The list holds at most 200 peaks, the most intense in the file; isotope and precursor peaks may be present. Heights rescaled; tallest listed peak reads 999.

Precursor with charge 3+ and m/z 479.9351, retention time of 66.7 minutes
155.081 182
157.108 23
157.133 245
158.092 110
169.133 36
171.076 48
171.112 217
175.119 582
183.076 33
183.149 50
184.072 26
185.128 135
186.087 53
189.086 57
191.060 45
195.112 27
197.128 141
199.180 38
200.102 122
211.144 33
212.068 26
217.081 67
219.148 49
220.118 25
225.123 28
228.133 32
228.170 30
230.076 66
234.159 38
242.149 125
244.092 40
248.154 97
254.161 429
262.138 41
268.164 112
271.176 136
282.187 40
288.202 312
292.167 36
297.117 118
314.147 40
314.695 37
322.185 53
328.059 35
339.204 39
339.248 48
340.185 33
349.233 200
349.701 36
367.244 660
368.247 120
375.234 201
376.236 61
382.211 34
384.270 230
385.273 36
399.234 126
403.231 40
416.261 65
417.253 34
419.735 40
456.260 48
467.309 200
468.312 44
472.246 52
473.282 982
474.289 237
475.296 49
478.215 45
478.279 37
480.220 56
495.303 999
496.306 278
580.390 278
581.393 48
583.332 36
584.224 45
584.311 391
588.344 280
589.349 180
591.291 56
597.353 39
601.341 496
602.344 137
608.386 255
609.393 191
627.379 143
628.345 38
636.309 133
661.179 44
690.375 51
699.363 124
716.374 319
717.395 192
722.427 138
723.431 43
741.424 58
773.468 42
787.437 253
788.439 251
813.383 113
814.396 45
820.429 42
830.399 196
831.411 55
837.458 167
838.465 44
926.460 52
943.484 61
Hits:
  RPLQLNDQGQLR 99%
Mods: none
Formula: C60H104N22O19
Calculated monoisotopic mass: 1436.7848 Da
Mass error: -0.9 ppm
Matched intensity: 65%
Bond coverage: 10 of 11
Species: Pseudomonas aeruginosa
Residues whose order the peaks leave open: R1-P2
What each peak is:
495.303  b4+
473.282  y4+
367.244  b3+
175.119  y1+
601.341  y5+
254.161  b2+
584.311  y5-NH3+
716.374  y6+
288.202  y2+
496.306  b4+ iso1
580.390  a5+
608.386  b5+
474.289  y4+ iso1
349.233  b3-H2O+
467.309  a4+
830.399  y7+
609.393  b5+ iso1
837.458  b7+
722.427  b6+
602.344  y5+ iso1
271.176  y2-NH3+
399.234  y3-NH3+
242.149  int LQ
368.247  b3+ iso1
813.383  y7-NH3+
158.092  y1-NH3+
248.154  b4++
230.076  int ND
416.261  y3+
943.484  y8+
186.087  int QG
926.460  y8-NH3+
472.246  y8++
183.149  int PL-CO
475.296  y4+ iso2
581.393  a5+ iso1
339.248  a3+
456.260  y4-NH3+
838.465  b7+ iso1
468.312  a4+ iso1
723.431  b6+ iso1
820.429  b7-NH3+
244.092  int DQ
314.147  int QGQ
339.204  int PLQ
478.279  b4-NH3+
211.144  int PL
228.133  int LN
157.108  y1-H2O+

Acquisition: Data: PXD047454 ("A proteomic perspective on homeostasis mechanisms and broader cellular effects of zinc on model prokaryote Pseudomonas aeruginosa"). Species of origin: Pseudomonas aeruginosa PAO1. The enzyme used for digestion was trypsin. The mass spectrometer used for acquisition was Q Exactive.